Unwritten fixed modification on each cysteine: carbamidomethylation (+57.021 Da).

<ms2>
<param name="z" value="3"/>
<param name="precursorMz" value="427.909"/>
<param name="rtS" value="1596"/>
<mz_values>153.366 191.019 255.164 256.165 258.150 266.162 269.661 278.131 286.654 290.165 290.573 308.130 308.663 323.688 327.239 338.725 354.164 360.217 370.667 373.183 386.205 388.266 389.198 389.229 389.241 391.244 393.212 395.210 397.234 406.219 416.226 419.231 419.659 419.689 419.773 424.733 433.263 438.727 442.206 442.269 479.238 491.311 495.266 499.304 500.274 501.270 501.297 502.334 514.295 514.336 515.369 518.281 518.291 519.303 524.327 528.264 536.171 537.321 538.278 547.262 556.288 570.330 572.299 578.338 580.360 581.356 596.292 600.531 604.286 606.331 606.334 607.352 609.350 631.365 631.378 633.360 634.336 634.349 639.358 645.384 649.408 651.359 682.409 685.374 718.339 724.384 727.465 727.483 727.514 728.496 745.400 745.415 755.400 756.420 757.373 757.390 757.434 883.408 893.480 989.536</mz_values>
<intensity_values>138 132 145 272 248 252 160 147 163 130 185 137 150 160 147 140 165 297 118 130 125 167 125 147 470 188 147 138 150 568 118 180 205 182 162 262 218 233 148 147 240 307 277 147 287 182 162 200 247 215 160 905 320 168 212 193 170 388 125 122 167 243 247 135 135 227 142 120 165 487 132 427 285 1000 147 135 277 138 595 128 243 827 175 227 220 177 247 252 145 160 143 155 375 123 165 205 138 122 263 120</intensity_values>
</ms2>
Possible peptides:
- HKASLNLELEK (fairly confident)
Share of listed intensity explained: 28% | Backbone bonds with an ion: 5 of 10 | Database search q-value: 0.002 | Stretches of unproven order: H1-K2, A3-L5, L9-K11
Matched peaks: 631.365 y5; 518.281 y4; 651.359 b6; 406.219 b4-18; 389.241 y3; 537.321 b5; 500.274 y4-18; 495.266 b9-17(2+); 634.336 b6-17; 893.480 b8; 266.162 b2; 438.727 b8-17(2+); 519.303 b5-18; 745.415 y6; 386.205 internal ASLN; 989.536 b9-17

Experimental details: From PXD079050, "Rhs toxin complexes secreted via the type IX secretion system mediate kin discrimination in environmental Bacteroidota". The biological material was derived from Chryseobacterium nematophagum. Sample details: material: culture supernatant (secreted proteins); time: overnight culture; extract: TCA precipitation. The peptides come from proteins digested with trypsin. Mass spectrometer used: timsTOF HT.